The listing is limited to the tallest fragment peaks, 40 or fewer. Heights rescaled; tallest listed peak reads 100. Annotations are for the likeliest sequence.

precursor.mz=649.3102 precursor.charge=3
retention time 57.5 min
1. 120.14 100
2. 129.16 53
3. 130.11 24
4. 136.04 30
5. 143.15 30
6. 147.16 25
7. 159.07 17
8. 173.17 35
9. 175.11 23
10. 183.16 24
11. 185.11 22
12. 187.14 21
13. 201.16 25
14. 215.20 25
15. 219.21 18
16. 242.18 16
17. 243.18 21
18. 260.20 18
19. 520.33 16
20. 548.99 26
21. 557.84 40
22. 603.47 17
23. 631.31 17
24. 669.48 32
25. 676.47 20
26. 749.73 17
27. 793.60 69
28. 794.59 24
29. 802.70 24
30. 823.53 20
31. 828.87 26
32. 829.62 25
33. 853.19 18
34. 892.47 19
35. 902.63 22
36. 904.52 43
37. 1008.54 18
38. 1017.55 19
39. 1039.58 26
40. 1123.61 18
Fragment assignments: 120.14 [imm(F)] | 129.16 [y1-H2O] | 143.15 [b2] | 147.16 [y1] | 520.33 [y4] | 676.47 [y12++] | 749.73 [y13++] | 793.60 [y14++] | 823.53 [y7 or b8] | 828.87 [y15++] | 902.63 [y16++] | 1008.54 [y9] | 1123.61 [y10 or b11]
Best candidate: AAFASFDIDGKGFVDEEK
How sure: high, 99%
Next best: nothing close
Elemental formula: C88H128N20O30
Precursor error: -0.9 ppm
Matched intensity: 40%
Backbone bonds with an ion: 8 of 17
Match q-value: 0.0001
Protein: EF-hand domain-containing protein (A0A913WPM8)
Protein's organism: Exaiptasia diaphana
Neutral mass: 1944.909 Da

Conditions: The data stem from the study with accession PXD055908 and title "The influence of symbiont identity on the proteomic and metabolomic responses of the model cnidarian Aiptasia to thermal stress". This sample is of Exaiptasia diaphana origin. Experimental condition: material: host tissue fraction (symbionts removed). The sample was digested using trypsin. Which instrument and fragmentation? Orbitrap Fusion Lumos and HCD. Fragment m/z values are accurate only to about 0.5.